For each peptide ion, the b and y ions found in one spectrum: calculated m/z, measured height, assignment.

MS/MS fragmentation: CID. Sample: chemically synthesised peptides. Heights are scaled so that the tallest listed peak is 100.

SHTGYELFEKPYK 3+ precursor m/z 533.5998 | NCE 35
155.592:1 [y2 2+], 163.577:1 [b3 2+], 192.087:1 [b4 2+], 204.118:1 [y3 2+], 225.098:37 [b2]
268.166:6 [y4 2+], 310.176:2 [y2], 326.146:6 [b3], 332.687:1 [y5 2+], 338.140:1 [b6 2+]
383.167:1 [b4], 394.682:2 [b7 2+], 406.221:25 [y6 2+], 407.229:22 [y3], 462.763:34 [y7 2+]
468.217:2 [b8 2+], 535.324:4 [y4], 546.231:5 [b5], 596.785:1 [b10 2+], 608.816:2 [y9 2+]
637.327:100 [y10 2+], 645.312:1 [b11 2+], 664.366:27 [y5], 675.273:28 [b6], 687.851:86 [y11 2+]
726.843:23 [b12 2+], 756.380:1 [y12 2+], 788.357:16 [b7], 811.435:35 [y6], 924.519:8 [y7]
935.426:3 [b8], 1053.562:2 [y8], 1064.468:5 [b9], 1192.563:1 [b10], 1216.625:1 [y9]
1273.646:1 [y10], 1289.616:1 [b11]

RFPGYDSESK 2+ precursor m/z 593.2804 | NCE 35
234.145:47 [y2], 283.127:1 [y5 2+], 304.177:14 [b2], 311.161:1 [b5 2+], 363.187:3 [y3]
368.674:1 [b6 2+], 393.169:41 [y7 2+], 401.230:3 [b3], 412.190:3 [b7 2+], 441.696:2 [y8 2+]
450.219:65 [y4], 458.251:5 [b4], 476.712:3 [b8 2+], 515.230:3 [y9 2+], 520.228:6 [b9 2+]
565.246:19 [y5], 621.314:9 [b5], 736.341:87 [b6], 785.331:2 [y7], 823.373:7 [b7]
882.384:16 [y8], 952.416:100 [b8], 1029.452:8 [y9], 1039.448:24 [b9]

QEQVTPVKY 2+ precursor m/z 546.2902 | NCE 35
182.081:5 [y1], 258.108:4 [b2], 304.176:1 [y5 2+], 310.176:27 [y2], 386.167:3 [b3]
409.245:4 [y3], 455.753:8 [b8 2+], 482.261:1 [y8 2+], 485.235:6 [b4], 506.297:100 [y4]
586.283:12 [b5], 607.345:55 [y5], 683.336:1 [b6], 706.413:10 [y6], 782.404:18 [b7]
834.472:10 [y7], 910.499:4 [b8], 963.515:1 [y8]

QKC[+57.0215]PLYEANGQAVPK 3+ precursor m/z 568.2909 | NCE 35
172.121:1 [y3 2+], 209.099:1 [b3 2+], 244.166:52 [y2], 257.161:4 [b2], 300.179:6 [y6 2+]
314.168:5 [b5 2+], 343.234:9 [y3], 357.201:7 [y7 2+], 392.719:11 [y8 2+], 395.699:11 [b6 2+]
414.271:10 [y4], 417.191:4 [b3], 457.241:8 [y9 2+], 460.221:24 [b7 2+], 495.739:30 [b8 2+]
514.244:12 [b4], 538.772:26 [y10 2+], 542.330:21 [y5], 552.761:19 [b9 2+], 581.271:6 [b10 2+]
595.314:8 [y11 2+], 599.351:22 [y6], 627.328:6 [b5], 643.841:5 [y12 2+], 645.301:7 [b11 2+]
680.819:14 [b12 2+], 713.394:84 [y7], 723.856:12 [y13 2+], 730.354:100 [b13 2+], 778.880:37 [b14 2+]
784.431:21 [y8], 790.392:6 [b6], 913.474:7 [y9], 919.434:5 [b7], 990.471:6 [b8]
1076.537:2 [y10], 1189.621:1 [y11], 1289.594:1 [b11]

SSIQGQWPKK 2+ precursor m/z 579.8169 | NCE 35
175.071:1 [b2], 275.208:7 [y2], 288.155:4 [b3], 372.214:42 [y6 2+], 372.261:42 [y3]
416.214:5 [b4], 436.243:7 [y7 2+], 473.235:1 [b5], 492.785:52 [y8 2+], 536.301:16 [y9 2+]
558.340:34 [y4], 601.294:3 [b6], 686.398:7 [y5], 743.420:100 [y6], 787.373:16 [b7]
871.478:44 [y7], 884.426:3 [b8], 984.562:8 [y8], 1012.521:10 [b9], 1071.595:1 [y9]